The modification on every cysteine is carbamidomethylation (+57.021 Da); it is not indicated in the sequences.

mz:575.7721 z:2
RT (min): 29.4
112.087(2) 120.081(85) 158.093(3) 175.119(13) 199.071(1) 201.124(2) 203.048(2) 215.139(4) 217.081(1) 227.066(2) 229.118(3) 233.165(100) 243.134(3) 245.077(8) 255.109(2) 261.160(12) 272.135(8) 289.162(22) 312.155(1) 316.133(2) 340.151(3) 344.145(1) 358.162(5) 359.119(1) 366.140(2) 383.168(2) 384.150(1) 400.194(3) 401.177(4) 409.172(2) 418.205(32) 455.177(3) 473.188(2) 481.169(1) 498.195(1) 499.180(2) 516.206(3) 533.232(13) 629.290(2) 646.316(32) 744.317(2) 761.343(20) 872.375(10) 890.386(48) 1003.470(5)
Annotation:
* 175.119 = y1 +R
* 289.162 = y2 +N
* 418.205 = y3 +E
* 533.232 = y4 +D
* 646.316 = y5 +L
* 761.343 = y6 +D
* 890.386 = y7 +E
* 1003.470 = y8 +I
* 261.160 = b2 +FI
* 158.093 = y1-NH3
* 272.135 = y2-NH3
* 400.194 = y3-H2O
* 401.177 = y3-NH3
* 516.206 = y4-NH3
* 629.290 = y5-NH3
* 744.317 = y6-NH3
* 872.375 = y7-H2O
* 233.165 = a2
* 201.124 = int DL-CO
* 215.139 = int IE-CO
* 217.081 = int ED-CO
* 227.066 = int ED-H2O
* 229.118 = int DL
* 243.134 = int IE
* 245.077 = int ED
* 340.151 = int IED-H2O
* 344.145 = int DLD
* 358.162 = int IED
* 359.119 = int DEN
* 473.188 = int EDLD
* 112.087 = R-NH3 immonium
* 120.081 = F immonium
Proposed peptides:
1) FIEDLDENR	firm
Elemental formula: C49H75N13O19; Precursor error: -0.5 ppm; Bond coverage: 8 of 8; Stretches of unproven order: none

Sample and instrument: Recorded for this sample: run type: standard. Fragmentation type: HCD. These are synthetic peptides, not a digest.